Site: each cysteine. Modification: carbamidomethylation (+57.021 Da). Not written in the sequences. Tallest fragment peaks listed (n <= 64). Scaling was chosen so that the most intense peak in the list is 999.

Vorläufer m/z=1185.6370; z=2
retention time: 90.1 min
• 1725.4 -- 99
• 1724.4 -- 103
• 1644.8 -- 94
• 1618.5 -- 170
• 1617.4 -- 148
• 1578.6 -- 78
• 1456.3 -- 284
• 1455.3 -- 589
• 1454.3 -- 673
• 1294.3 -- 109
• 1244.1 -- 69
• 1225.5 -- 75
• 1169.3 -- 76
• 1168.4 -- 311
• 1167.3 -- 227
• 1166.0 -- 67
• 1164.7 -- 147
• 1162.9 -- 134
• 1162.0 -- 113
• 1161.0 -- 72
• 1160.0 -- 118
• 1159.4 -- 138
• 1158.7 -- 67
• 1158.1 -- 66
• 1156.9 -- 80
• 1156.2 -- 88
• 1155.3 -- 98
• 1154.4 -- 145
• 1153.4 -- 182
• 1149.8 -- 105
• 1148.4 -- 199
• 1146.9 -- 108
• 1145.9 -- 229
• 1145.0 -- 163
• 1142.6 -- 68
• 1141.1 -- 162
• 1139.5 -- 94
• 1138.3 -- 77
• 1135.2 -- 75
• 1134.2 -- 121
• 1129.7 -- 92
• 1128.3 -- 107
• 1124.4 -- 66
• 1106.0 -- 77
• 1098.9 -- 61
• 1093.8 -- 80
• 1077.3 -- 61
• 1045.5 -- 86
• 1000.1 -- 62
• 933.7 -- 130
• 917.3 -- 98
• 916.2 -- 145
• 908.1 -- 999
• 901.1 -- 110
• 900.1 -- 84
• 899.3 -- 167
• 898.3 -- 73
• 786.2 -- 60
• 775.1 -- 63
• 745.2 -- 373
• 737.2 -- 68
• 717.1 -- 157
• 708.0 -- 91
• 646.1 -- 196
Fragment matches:
| m/z | ion |
|---|---|
| 646.1 | y6 |
| 775.1 | y7 +E |
| 1454.3 | y13 |
| 1617.4 | y14 +Y |
| 916.2 | b8 |
| 1225.5 | b11 +PLV |
| 1128.3 | y10-17 |
| 898.3 | b8-18 |
| 899.3 | b8-17 |
| 1578.6 | b14-17 |
| 900.1 | b8-17 iso1 |
| 917.3 | b8 iso1 |
| 1455.3 | y13 iso1 |
| 1618.5 | y14 iso1 |
Hits:
1) LLLGENLYPLVEQLEPEMAAK	very likely, 90%
Molecular formula: C108H176N24O33S | Theoretical neutral mass: 2369.2552 Da | Precursor error: +1.8 ppm | Backbone bonds with an ion: 5 of 20 | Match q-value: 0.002

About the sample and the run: Digestion enzyme: trypsin. Method used for fragmentation: CID. The fragment scans are low resolution (about ±0.5 m/z).